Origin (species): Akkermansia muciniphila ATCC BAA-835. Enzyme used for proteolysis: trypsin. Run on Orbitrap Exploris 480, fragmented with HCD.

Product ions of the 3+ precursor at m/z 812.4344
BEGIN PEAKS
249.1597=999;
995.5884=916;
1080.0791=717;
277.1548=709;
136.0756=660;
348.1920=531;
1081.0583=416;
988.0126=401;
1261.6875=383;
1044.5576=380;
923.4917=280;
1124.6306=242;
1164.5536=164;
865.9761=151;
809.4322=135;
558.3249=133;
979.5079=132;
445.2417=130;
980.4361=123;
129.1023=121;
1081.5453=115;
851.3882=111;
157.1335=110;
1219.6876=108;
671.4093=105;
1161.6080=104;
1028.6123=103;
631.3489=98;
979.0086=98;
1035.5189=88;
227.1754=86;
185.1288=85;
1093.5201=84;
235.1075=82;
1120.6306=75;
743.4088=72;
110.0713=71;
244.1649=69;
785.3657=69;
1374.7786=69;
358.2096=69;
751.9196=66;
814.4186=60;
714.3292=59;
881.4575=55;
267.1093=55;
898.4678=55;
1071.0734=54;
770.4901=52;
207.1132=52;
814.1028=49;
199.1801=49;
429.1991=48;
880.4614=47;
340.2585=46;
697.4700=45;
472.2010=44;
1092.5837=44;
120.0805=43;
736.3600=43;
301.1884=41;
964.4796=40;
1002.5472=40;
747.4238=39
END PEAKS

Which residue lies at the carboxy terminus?
K (lysine).

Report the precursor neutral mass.
The calculation (m/z − 1.00728) × 3 returns 2434.281 Da.

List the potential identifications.
LYALEDLDQIHEPGAVILSGGPK
Match probability: 99%

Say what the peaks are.
* 249.1597 = a2
* 995.5884 = y11
* 1080.0791 = y21++
* 277.1548 = b2
* 136.0756 = immonium Y
* 348.1920 = b3
* 988.0126 = y19++
* 1261.6875 = y13
* 1044.5576 = y20++
* 923.4917 = y18++
* 1124.6306 = y12
* 865.9761 = y17++
* 809.4322 = y16++
* 558.3249 = y6
* 979.5079 = y19-NH3++
* 445.2417 = y5
* 129.1023 = y1-H2O
* 157.1335 = int(AL-CO)
* 671.4093 = y7
* 1161.6080 = y22++
* 631.3489 = y13++
* 979.0086 = y19-H2O++
* 227.1754 = int(IL)
* 185.1288 = int(AL)
* 235.1075 = int(YA)
* 743.4088 = y15-NH3++
* 110.0713 = immonium H
* 244.1649 = y2
* 1374.7786 = y14
* 358.2096 = y4
* 751.9196 = y15++
* 267.1093 = int(HE)
* 1071.0734 = y21-H2O++
* 207.1132 = int(YA-CO)
* 199.1801 = int(IL-CO)
* 429.1991 = int(ALED)
* 472.2010 = int(DLDQ)
* 301.1884 = y3